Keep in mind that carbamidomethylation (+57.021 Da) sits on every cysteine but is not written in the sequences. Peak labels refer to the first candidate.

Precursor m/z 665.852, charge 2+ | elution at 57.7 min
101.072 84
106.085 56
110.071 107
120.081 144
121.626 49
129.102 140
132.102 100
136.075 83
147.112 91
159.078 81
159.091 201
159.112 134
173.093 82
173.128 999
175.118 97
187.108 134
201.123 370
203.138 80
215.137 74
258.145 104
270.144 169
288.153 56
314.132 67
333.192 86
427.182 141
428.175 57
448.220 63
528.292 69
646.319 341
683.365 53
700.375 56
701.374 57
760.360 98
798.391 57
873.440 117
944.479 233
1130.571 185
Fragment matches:
| m/z | ion |
|---|---|
| 147.112 | y1 |
| 333.192 | y2 |
| 448.220 | y3 |
| 646.319 | y5 |
| 760.360 | y6 |
| 873.440 | y7 |
| 944.479 | y8 |
| 1130.571 | y10 |
| 201.123 | b2 |
| 288.153 | b3 |
| 129.102 | y1-H2O |
| 270.144 | b3-H2O |
| 173.128 | a2 |
| 159.112 | int(VS-CO) |
| 187.108 | int(VS) |
| 258.145 | int(SVA) |
| 314.132 | int(PTD) |
| 428.175 | int(NPTD) |
| 159.091 | imm(W) |
Likeliest peptide: TVSVALNPTDWK, probability 0.99
Modifications: none | Calculated monoisotopic mass: 1329.6929 Da | Bond coverage: 9 of 11 | Precursor neutral mass: 1329.689 Da | Residues whose order the peaks leave open: T1-V2, P8-T9

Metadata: The sample was prepared from Aspergillus brasiliensis CBS 101740. Sample conditions: strain: CBS 101740; material: conidia; treatment: untreated control; dose: 0 J/cm2. The digesting enzyme was trypsin. Mass spectrometer: Q Exactive HF.